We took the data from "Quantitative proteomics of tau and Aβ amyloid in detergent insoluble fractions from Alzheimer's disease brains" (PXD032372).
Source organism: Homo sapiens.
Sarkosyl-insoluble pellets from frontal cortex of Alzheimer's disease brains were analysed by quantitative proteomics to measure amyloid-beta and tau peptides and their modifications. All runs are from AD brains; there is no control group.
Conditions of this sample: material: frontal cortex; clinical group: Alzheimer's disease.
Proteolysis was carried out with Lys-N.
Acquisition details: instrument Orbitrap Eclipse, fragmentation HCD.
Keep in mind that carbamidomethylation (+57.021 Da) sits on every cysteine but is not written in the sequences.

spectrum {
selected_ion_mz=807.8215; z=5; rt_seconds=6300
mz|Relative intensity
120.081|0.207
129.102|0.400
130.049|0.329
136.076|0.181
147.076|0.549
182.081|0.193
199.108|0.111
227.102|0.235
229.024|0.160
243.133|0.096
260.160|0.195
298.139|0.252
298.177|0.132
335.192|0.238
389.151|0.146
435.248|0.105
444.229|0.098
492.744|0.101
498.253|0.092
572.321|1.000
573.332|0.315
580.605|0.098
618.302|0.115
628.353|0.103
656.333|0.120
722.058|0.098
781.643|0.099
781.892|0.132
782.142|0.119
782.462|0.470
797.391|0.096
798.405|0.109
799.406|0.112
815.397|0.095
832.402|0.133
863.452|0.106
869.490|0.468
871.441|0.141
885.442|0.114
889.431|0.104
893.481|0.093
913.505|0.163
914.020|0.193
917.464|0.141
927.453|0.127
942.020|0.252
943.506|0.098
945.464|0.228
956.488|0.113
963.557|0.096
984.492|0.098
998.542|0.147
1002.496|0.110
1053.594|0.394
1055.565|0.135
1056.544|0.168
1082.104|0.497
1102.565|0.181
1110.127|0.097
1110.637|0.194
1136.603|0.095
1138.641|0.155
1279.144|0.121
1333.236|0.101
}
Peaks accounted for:
b5+: 572.321
y1+: 147.076
b7+: 782.462
b8+: 869.490
y1-NH3+: 130.049
PEA internal: 298.139
b6++: 335.192
y2+: 260.160
immonium Y: 136.076
y9+: 1102.565
PIS internal: 298.177
b8++: 435.248
CGLL internal: 444.229
y2-NH3+: 243.133
PEALS internal: 498.253
Candidate: KCGLLPISPEALSLGEVAYHDYHGILVDEEEKVLIQ
Confidence in the match: uncertain, 60%
Measured neutral mass: 4034.071 Da